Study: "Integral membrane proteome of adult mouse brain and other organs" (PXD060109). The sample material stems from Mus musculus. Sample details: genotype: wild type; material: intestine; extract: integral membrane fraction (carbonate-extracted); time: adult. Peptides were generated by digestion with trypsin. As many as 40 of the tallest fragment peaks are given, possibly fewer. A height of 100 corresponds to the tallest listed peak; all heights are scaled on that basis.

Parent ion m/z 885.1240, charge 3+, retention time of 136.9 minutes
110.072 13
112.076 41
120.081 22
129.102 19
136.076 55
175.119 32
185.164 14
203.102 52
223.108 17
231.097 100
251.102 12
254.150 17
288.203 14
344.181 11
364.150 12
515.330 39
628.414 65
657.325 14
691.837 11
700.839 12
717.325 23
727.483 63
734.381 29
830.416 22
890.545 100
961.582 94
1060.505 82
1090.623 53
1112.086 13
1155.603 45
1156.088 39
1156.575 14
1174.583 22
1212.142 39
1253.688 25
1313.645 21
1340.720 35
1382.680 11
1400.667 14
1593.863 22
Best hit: TEISFRPNDPK[Formyl]SYEAYVLNIIR - 90%
Mods: formylation on K11 | Precursor mass error: -1.7 ppm | Cleavages seen: 15 of 21 | Protein match: Sodium/potassium-transporting ATPase subunit beta-1 (Atp1b1, P14094) | Organism: Mus musculus | Residues the ladder does not order: T1-E2, F5-R6, P7-D9, P10-K11, N19-I20
What each peak is: {"175.119": "y1", "288.203": "y2", "515.330": "y4", "628.414": "y5", "727.483": "y6", "890.545": "y7", "961.582": "y8", "1090.623": "y9", "1253.688": "y10", "1340.720": "y11", "1593.863": "y13", "1112.086": "y18^2", "1155.603": "y19^2", "1212.142": "y20^2", "231.097": "b2", "344.181": "b3", "734.381": "b6", "1060.505": "b9", "1313.645": "b11", "657.325": "b11^2", "1400.667": "b12", "700.839": "b12^2", "1382.680": "b12-18", "691.837": "b12-18^2", "1174.583": "b20-18^2", "203.102": "a2", "223.108": "internal SY-28", "251.102": "internal SY", "254.150": "internal PK[Formyl]", "364.150": "internal YEA", "120.081": "F immonium", "136.076": "Y immonium"}